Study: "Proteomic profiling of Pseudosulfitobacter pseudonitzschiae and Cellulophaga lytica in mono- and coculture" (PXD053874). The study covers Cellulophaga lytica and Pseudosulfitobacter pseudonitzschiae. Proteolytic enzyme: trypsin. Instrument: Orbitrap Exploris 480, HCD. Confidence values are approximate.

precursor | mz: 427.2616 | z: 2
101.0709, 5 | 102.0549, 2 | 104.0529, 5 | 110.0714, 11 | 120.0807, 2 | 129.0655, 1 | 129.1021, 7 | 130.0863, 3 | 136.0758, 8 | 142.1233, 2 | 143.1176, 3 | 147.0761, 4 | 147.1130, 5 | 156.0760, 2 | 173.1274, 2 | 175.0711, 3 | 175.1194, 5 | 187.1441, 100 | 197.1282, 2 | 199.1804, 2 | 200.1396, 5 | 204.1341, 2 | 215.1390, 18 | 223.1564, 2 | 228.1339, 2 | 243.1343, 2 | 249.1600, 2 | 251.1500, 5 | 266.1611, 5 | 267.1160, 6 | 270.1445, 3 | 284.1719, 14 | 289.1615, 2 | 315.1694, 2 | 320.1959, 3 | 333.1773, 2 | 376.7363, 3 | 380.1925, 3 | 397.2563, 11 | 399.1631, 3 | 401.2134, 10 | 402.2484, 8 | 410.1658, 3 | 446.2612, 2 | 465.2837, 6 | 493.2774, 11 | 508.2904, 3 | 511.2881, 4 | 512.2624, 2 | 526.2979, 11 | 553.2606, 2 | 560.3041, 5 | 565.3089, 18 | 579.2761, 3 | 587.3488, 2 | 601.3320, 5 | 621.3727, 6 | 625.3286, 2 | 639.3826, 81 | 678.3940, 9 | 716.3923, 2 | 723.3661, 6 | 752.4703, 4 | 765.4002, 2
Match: TILELHK [0.99]
Modifications: none
Monoisotopic mass: 852.5069 Da
Precursor error: +2.0 ppm
Share of listed intensity explained: 65%
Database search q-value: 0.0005
From protein: Enoyl-CoA hydratase (Celly_1624, F0RAA4)
Specificity: one end was not made by the enzyme
Fragment annotation:
m/z 187.1441: a2
m/z 639.3826: y5
m/z 215.1390: b2
m/z 284.1719: y2
m/z 493.2774: internal LELH
m/z 526.2979: y4
m/z 110.0714: immonium H
m/z 397.2563: y3
m/z 129.1021: y1-H2O
m/z 621.3727: y5-H2O
m/z 266.1611: y2-H2O
m/z 147.1130: y1
m/z 251.1500: internal LH
m/z 752.4703: y6
m/z 508.2904: y4-H2O
m/z 320.1959: y5++
m/z 376.7363: y6++
m/z 380.1925: internal ELH
m/z 130.0863: y1-NH3
m/z 243.1343: internal LE
m/z 102.0549: immonium E
m/z 223.1564: internal LH-CO
m/z 197.1282: b2-H2O